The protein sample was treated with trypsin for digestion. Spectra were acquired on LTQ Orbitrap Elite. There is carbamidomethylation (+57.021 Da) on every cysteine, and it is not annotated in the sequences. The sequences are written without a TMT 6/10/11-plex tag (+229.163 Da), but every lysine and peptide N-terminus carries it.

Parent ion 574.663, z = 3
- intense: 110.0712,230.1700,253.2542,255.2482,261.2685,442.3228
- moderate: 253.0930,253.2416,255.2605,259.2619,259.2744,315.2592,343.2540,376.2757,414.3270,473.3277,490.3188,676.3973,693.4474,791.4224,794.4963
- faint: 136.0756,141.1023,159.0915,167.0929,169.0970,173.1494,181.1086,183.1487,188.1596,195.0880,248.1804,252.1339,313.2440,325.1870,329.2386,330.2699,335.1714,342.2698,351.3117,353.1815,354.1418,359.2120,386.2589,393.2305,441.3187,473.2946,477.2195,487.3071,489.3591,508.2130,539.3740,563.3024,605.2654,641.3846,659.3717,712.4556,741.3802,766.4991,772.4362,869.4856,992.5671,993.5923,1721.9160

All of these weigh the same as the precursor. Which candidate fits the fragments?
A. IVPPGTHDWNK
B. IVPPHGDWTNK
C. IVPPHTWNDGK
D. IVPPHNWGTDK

Answer: A (IVPPGTHDWNK). b and y ions matched in the spectrum: 9 for A, 5 for B, 4 for C and 5 for D.

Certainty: 99%
Peaks accounted for: y1 (376.2757); y2 (490.3188); y3 (676.3973); y4 (791.4224); b1 (343.2540); b2 (442.3228); b3 (539.3740); b5 (693.4474); b6 (794.4963); y2-NH3 (473.2946); y3-NH3 (659.3717); a1 (315.2592); a2 (414.3270); a6 (766.4991); int. PPG (252.1339); int. PPGT (353.1815); int. THD (354.1418); int. PGTHD (508.2130); int. PPGTHD (605.2654); imm. H (110.0712); imm. W (159.0915); cleaved tag (230.1700)